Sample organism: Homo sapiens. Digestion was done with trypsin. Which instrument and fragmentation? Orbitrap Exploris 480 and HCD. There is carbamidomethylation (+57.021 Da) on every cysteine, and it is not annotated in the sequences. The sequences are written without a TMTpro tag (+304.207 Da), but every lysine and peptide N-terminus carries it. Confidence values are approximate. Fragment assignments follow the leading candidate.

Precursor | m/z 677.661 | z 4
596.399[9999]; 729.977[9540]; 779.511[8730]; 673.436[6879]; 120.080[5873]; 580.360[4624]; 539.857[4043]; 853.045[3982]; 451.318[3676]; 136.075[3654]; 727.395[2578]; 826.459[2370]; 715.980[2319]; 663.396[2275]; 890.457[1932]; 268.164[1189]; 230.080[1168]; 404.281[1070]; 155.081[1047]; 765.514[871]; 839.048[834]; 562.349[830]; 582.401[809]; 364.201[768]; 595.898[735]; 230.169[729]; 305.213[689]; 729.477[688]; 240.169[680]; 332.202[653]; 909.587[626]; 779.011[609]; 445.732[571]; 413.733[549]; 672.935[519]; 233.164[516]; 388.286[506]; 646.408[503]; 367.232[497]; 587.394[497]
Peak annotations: 120.08 [imm. F]; 136.08 [imm. Y]; 155.08 [int. PG]; 268.16 [int. LPG]; 305.21 [intact tag]; 332.20 [y3-CH4SO^2]; 364.20 [y3^2]; 367.23 [int. PGLV]; 404.28 [b1]; 413.73 [y4-CH4SO^2]; 445.73 [y4^2]; 451.32 [y1]; 539.86 [b4^2]; 562.35 [y2-H2O]; 580.36 [y2]; 587.39 [b5-H2O^2]; 596.40 [b5^2]; 646.41 [b3]; 663.40 [y3-CH4SO]; 673.44 [b7^2]; 727.40 [y3]; 729.98 [b8^2]; 779.51 [b9^2]; 826.46 [y4-CH4SO]; 853.05 [b10^2]; 890.46 [y4]; 909.59 [b11^2]
Candidate sequences:
  VLEKLPGLVFLYM[Oxidation]EK (99%)
Modifications: oxidation on M13
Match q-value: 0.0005
From protein: Prolargin (PRELP, P51888)
Residues: 145-159
Order not shown by the fragments: L2-E3, P6-G7